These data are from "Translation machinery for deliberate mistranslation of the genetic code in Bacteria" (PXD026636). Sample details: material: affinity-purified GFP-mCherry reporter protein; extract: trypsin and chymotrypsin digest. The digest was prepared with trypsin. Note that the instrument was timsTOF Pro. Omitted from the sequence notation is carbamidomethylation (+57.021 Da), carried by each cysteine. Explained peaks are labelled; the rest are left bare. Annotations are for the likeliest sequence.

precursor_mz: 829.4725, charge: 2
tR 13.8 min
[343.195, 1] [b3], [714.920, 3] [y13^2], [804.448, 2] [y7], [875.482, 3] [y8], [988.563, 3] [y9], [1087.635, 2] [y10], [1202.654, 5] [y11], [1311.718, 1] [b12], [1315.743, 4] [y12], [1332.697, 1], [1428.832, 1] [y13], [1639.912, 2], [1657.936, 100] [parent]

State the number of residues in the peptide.
Number of residues: 15.

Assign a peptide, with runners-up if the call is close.
TQLIDVIAEKAELSK
Chance of being right: 99%

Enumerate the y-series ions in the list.
y7, y8, y9, y10, y11, y12 and y13.

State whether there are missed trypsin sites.
Cleavage did not occur after K10; the total is 1.

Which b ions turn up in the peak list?
b3 and b12.

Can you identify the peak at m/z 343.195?
The signal at m/z 343.195 is annotated b3: the first 3 residues (TQL), charge 1+.